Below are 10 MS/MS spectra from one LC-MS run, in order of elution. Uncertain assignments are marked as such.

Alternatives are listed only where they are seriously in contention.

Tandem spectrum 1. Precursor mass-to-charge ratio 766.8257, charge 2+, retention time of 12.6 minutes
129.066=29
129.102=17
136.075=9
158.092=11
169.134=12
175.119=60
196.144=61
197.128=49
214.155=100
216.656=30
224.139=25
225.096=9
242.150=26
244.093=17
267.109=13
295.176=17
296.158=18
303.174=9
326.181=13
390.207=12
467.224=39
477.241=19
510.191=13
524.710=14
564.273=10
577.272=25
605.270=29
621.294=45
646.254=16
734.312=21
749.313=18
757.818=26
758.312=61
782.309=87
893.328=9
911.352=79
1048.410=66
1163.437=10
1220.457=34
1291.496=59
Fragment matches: 175.119 (y1 +R) | 303.174 (y2 +Q) | 390.207 (y3 +S) | 477.241 (y4 +S) | 564.273 (y5 +S) | 621.294 (y6 +G) | 782.309 (y7 +C[+58.0055]) | 911.352 (y8 +E) | 1048.410 (y9 +H) | 524.710 (y9++) | 1163.437 (y10 +D) | 1220.457 (y11 +G) | 1291.496 (y12 +A) | 646.254 (y12++) | 242.150 (b2 +QI) | 158.092 (y1-NH3) | 224.139 (b2-H2O) | 295.176 (b3-H2O) | 296.158 (b3-NH3) | 467.224 (b5-H2O) | 605.270 (b6-NH3) | 734.312 (b7-NH3) | 214.155 (a2) | 757.818 (prec-H2O++) | 758.312 (prec-NH3++) | 129.066 (int AG) | 244.093 (int AGD) | 267.109 (int HE)
Top hit: QIAGDHEC[+58.0055]GSSSQR, 0.90
Neutral mass: 1531.637 Da

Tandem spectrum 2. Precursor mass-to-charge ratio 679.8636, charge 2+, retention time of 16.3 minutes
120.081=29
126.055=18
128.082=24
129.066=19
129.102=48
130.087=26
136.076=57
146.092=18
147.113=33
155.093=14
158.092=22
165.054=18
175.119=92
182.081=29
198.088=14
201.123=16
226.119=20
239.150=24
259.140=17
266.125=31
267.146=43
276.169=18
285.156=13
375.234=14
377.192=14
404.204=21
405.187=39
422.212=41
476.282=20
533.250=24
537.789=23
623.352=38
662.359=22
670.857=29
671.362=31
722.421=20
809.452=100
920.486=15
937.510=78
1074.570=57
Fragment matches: 175.119 (y1 +R) | 276.169 (y2 +T) | 375.234 (y3 +V) | 476.282 (y4 +T) | 623.352 (y5 +F) | 722.421 (y6 +V) | 809.452 (y7 +S) | 937.510 (y8 +Q) | 1074.570 (y9 +H) | 537.789 (y9++) | 285.156 (b2 +QK(+27.99)) | 422.212 (b3 +H) | 158.092 (y1-NH3) | 259.140 (y2-NH3) | 920.486 (y8-NH3) | 267.146 (b2-H2O) | 404.204 (b3-H2O) | 405.187 (b3-NH3) | 533.250 (b4-NH3) | 670.857 (prec-H2O++) | 201.123 (int TV) | 266.125 (int HQ) | 120.081 (immonium F) | 671.362 (prec-H2O++ isotope)
Top hit: QK(+27.99)HQSVFTVTR, 0.90
Mods: formylation on K2
Neutral mass: 1357.713 Da

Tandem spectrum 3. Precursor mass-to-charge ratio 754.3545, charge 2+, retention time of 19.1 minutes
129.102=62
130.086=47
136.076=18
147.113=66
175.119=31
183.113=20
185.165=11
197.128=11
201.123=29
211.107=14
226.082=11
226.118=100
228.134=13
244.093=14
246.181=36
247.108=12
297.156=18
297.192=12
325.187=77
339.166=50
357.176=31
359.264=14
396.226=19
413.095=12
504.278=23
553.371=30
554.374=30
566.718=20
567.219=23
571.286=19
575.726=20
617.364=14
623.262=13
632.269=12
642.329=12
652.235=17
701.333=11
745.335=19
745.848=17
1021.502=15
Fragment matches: 175.119 (y1 +R) | 504.278 (y4 +SLE) | 617.364 (y5 +I) | 1021.502 (y8 +C[+58.0055]DK) | 244.093 (b2 +QD) | 357.176 (b3 +L) | 226.082 (b2-H2O) | 339.166 (b3-H2O)
Top hit: QDLEC[+58.0055]DKISLER selected as M+1, 0.70
Neutral mass: 1506.694 Da (M+1 peak)

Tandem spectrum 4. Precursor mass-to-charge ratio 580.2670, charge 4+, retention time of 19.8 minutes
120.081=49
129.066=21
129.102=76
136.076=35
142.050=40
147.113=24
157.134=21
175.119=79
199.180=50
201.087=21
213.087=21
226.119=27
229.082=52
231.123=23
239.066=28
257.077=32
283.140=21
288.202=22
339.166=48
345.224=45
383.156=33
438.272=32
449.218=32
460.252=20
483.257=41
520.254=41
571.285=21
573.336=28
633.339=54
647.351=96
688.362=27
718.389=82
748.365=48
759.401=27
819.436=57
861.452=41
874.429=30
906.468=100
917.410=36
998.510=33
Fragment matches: nothing assigned
Top hit: no reliable match
Neutral mass: 2317.039 Da

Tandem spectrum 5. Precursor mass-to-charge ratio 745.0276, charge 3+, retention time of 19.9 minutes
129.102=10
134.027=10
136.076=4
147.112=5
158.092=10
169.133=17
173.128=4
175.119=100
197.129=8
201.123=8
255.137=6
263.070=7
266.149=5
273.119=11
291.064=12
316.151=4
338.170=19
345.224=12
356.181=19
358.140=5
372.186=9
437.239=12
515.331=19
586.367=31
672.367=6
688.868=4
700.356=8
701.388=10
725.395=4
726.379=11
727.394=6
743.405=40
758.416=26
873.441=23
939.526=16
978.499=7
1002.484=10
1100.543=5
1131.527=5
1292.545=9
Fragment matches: 175.119 (y1 +R) | 345.224 (y3 +GI) | 515.331 (y5 +GL) | 586.367 (y6 +A) | 701.388 (y7 +D) | 758.416 (y8 +G) | 873.441 (y9 +D) | 1002.484 (y10 +E) | 1131.527 (y11 +E) | 1292.545 (y12 +C[+58.0055]) | 672.367 (b7) | 743.405 (b8 +A) | 939.526 (b10 +PV) | 1100.543 (b11 +C[+58.0055]) | 158.092 (y1-NH3) | 725.395 (b8-H2O) | 726.379 (b8-NH3) | 169.133 (int PV-CO) | 173.128 (int IS-CO) | 197.129 (int PV) | 201.123 (int IS) | 263.070 (int C[+58.0055]E-CO) | 291.064 (int C[+58.0055]E)
Top hit: KGISQTGAPVC[+58.0055]EEDGDAGLGIR selected as M+2, 0.90
Neutral mass: 2232.061 Da (M+2 peak)

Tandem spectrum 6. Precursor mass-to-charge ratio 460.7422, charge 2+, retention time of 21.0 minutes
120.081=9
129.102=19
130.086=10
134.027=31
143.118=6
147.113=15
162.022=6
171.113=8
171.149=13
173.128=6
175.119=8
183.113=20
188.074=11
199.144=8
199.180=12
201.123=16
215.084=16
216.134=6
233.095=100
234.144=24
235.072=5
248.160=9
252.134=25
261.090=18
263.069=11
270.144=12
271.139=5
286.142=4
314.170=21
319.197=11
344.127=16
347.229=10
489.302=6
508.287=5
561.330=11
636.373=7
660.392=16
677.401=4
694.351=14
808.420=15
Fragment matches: 147.113 (y1 +K) | 234.144 (y2 +S) | 347.229 (y3 +I) | 660.392 (y6 +VVD) | 261.090 (b2 +C[+58.0055]V) | 129.102 (y1-H2O) | 130.086 (y1-NH3) | 216.134 (y2-H2O) | 134.027 (a1) | 233.095 (a2) | 171.149 (int VV-CO) | 173.128 (int IS-CO) | 183.113 (int IS-H2O) | 199.144 (int VV) | 201.123 (int IS) | 314.170 (int VVD)
Top hit: C[+58.0055]VVVDISK, 0.90
Neutral mass: 919.470 Da

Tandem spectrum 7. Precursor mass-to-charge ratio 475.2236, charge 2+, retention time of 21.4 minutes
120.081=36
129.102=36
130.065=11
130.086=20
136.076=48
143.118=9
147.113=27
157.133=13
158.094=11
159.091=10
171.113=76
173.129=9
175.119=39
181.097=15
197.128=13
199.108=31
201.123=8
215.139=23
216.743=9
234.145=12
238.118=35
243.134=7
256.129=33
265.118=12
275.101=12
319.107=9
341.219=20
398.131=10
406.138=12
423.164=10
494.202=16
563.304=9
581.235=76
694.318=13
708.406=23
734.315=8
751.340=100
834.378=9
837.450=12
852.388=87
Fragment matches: 175.119 (y1 +R) | 423.164 (y3 +SC[+58.0055]) | 494.202 (y4 +A) | 581.235 (y5 +S) | 694.318 (y6 +I) | 751.340 (y7 +G) | 852.388 (y8 +T) | 199.108 (b2 +PT) | 256.129 (b3 +G) | 158.094 (y1-NH3) | 319.107 (y2-NH3) | 406.138 (y3-NH3) | 734.315 (y7-NH3) | 834.378 (y8-H2O) | 181.097 (b2-H2O) | 238.118 (b3-H2O) | 171.113 (a2) | 173.129 (int IS-CO) | 201.123 (int IS)
Top hit: PTGISASC[+58.0055]R, 0.90
Neutral mass: 948.433 Da

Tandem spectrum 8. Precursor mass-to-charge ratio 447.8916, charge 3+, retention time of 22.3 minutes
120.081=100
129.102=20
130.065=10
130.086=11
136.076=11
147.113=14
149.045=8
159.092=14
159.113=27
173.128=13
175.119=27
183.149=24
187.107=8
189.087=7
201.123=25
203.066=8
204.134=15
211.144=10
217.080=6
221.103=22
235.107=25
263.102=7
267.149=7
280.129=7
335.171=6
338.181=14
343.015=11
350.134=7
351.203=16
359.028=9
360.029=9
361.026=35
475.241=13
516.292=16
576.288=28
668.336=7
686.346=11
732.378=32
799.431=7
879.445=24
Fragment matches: 175.119 (y1 +R) | 338.181 (y2 +Y) | 475.241 (y3 +H) | 576.288 (y4 +T) | 732.378 (y5 +K(+27.99)) | 879.445 (y6 +F) | 201.123 (b2 +LS) | 173.128 (a2) | 203.066 (int SD) | 235.107 (int DF-CO) | 263.102 (int DF) | 350.134 (int SDF) | 120.081 (immonium F) | 136.076 (immonium Y)
Top hit: LSDFFK(+27.99)THYR, 0.90
Mods: formylation on K6
Neutral mass: 1340.653 Da

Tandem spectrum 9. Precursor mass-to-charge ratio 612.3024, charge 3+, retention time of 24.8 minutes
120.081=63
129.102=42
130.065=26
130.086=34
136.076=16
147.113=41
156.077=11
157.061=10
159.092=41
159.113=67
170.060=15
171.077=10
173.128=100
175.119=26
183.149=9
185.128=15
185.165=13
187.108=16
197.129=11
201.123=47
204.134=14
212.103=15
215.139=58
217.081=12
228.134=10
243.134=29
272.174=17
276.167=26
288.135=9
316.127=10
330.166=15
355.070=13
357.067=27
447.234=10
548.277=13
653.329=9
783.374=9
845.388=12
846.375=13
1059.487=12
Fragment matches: 147.113 (y1 +K) | 653.329 (y11++) | 243.134 (b2 +IE) | 129.102 (y1-H2O) | 130.086 (y1-NH3) | 215.139 (a2) | 120.081 (immonium F)
Top hit: IEASEPSFPLHESILK with a calcium ion in place of two protons (+37.947 Da) (unlocalised), 0.40
Neutral mass: 1833.885 Da

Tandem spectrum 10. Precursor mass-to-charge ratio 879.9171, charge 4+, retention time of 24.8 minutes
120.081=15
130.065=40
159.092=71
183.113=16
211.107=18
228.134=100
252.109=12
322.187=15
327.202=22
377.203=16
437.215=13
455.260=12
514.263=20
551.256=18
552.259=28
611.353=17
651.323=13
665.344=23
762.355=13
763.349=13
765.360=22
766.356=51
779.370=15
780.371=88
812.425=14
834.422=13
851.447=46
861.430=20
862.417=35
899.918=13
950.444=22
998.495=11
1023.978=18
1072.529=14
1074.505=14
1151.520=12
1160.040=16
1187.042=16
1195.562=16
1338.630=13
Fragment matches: 377.203 (y3 +TEK) | 514.263 (y4 +H) | 651.323 (y5 +H) | 765.360 (y6 +N) | 1072.529 (y9 +GLH) | 1338.630 (y11 +HE) | 899.918 (y15++) | 950.444 (y16++ +T) | 1023.978 (y17++ +F) | 1074.505 (y18++ +T) | 1160.040 (y20++ +GN) | 1195.562 (y21++ +A) | 228.134 (b2 +LN) | 327.202 (b3 +V) | 455.260 (b4 +Q) | 611.353 (b5 +K[+27.9949]) | 812.425 (b7 +SN) | 998.495 (b8 +W) | 1151.520 (y20-NH3++) | 1187.042 (y21-NH3++) | 211.107 (b2-NH3) | 252.109 (int HN) | 437.215 (int LHEG) | 120.081 (immonium F) | 159.092 (immonium W)
Top hit: LNVQK[+27.9949]SNWEAGNTFTC[+58.0055]SVLHEGLHNHHTEK, 0.40
Neutral mass: 3515.639 Da

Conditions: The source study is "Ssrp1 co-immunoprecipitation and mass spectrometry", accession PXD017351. Organism of origin: Mus musculus. The study asks how the histone H2A/H2B chaperone FACT silences endogenous retroviruses in mouse embryonic stem cells. To find Ssrp1 interaction partners, HA-tagged Ssrp1 was immunoprecipitated from mouse embryonic stem cells and compared with cells expressing the HA tag alone. The sample: strain: E14 embryonic stem cells; material: cells; treatment: bait: 3HA-Ssrp1; extract: anti-HA immunoprecipitation. Peptides were produced with trypsin as the protease. The fragmentation method was HCD, and the measurements were made on Q Exactive.